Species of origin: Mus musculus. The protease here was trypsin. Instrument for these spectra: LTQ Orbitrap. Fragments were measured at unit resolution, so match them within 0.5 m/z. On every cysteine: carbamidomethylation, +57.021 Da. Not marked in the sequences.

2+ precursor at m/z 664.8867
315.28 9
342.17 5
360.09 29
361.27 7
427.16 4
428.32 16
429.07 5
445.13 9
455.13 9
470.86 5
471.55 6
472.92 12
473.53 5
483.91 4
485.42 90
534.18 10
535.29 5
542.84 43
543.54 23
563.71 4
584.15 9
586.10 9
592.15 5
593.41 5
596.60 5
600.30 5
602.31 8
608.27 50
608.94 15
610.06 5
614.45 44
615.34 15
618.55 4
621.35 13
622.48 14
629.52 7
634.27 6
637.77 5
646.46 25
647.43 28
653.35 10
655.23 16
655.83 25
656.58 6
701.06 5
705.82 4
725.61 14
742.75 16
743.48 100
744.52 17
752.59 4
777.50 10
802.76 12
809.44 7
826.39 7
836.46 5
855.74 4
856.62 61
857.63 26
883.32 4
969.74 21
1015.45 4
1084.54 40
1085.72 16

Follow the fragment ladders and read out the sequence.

The neutral mass is 1327.759 Da for the 2+ precursor at m/z 664.8867.

y ladder as read from the C-terminus, with water plus a proton (19.018) as the base:
y? 315.28: +296.26 = a gap of unknown composition
y? 428.32: +113.04 = L/I
y? 485.42: +57.10 = G
y? 614.45: +129.03 = E
y? 743.48: +129.03 = E
y? 856.62: +113.14 = L/I
y? 969.74: +113.12 = L/I
y? 1084.54: +114.80 = D
MH+ exceeds the last y ion by 244.23, corresponding to a gap that may be D + E, or F + P, or L/I + M, or M(+15.99) + P (this step gives no order)

What the steps support is [244.23]DLLEEGL[296.26]; they leave the rest open. L = Leu or Ile.

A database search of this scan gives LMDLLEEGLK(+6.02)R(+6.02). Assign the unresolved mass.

244.23 = LM (calculated 244.125)
296.26 = K(+6.02)R(+6.02) (calculated 296.236)
Whole peptide: calculated 1327.757 Da, measured 1327.759.

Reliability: firm
Explained peaks: [(315.28, "y2+"), (342.17, "b3-H2O+"), (360.09, "b3+"), (361.27, "b3+ isotope"), (428.32, "y3+"), (445.13, "a4+"), (455.13, "b4-H2O+"), (485.42, "y4+"), (542.84, "y9++"), (608.27, "y10++"), (614.45, "y5+"), (615.34, "y5+ isotope"), (655.83, "prec-H2O++"), (743.48, "y6+"), (744.52, "y6+ isotope"), (826.39, "b7-H2O+"), (856.62, "y7+"), (857.63, "y7+ isotope"), (883.32, "b8-H2O+"), (969.74, "y8+"), (1084.54, "y9+"), (1085.72, "y9+ isotope")]